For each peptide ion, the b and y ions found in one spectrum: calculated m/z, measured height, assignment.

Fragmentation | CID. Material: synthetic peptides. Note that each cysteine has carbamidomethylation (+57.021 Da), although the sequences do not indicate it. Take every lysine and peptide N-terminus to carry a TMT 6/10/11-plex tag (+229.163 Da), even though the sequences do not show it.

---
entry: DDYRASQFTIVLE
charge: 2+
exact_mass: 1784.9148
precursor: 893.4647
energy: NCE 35
mz: [345.197,460.224,533.262,606.796,623.287,657.320,713.862,721.413,763.396,779.389,819.938,849.472,850.426,937.458,1065.516,1212.585,1313.632,1326.705,1426.716,1441.732,1525.785]
RelativeIntensity: [40,170,10,30,10,220,540,30,1000,20,600,20,30,10,20,20,20,170,40,50,30]
label: ["b1","b2","b7^2","b8^2","b3","b9^2","b10^2","y6","b11^2","b4","b12^2","y7","b5","b6","b7","b8","b9","y11","b10","y12","b11"]

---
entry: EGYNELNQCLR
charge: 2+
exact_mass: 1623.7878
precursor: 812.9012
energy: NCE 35
mz: [576.292,690.335,693.341,803.419,822.383,932.462,935.467,1046.505,1049.510,1177.569,1209.568,1266.590,1337.599,1450.683]
RelativeIntensity: [60,230,420,70,1000,230,600,390,480,280,160,830,160,250]
label: ["y4","y5","b4","y6","b5","y7","b6","y8","b7","b8","y9","y10","b9","b10"]

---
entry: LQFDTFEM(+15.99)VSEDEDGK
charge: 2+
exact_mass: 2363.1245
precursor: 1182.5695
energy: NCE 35
mz: [343.254,376.276,433.297,471.313,548.324,618.381,627.790,677.367,733.408,792.394,816.369,834.456,873.883,921.436,947.417,981.524,1008.468,1011.446,1107.537,1110.567,1254.572,1257.602,1356.671,1383.615,1443.703,1530.683,1572.745,1631.731,1687.772,1746.758,1816.815,1893.826,1931.842,1988.863]
RelativeIntensity: [60,50,900,120,100,140,20,420,1000,210,40,120,10,130,20,230,470,70,300,410,160,120,150,90,40,50,90,360,230,80,30,40,370,20]
label: ["b1","y1","y2","b2","y3","b3","y9^2","y4","b4","y5","y12^2","b5","y13^2","y6","y14^2","b6","y7","y15^2","y8","b7","y9","b8","b9","y10","b10","y11","b11","y12","b12","y13","b13","y14","b14","b15"]

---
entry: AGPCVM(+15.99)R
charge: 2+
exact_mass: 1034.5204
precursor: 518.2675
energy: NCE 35
mz: [175.119,301.207,322.154,339.657,358.229,368.167,421.223,455.282,581.253,615.312,678.306,714.381,735.328,861.416]
RelativeIntensity: [667,594,43,72,232,43,116,130,58,377,565,681,377,1000]
label: ["y1","b1","y2","y5^2","b2","y6^2","y3","b3","y4","b4","y5","b5","y6","b6"]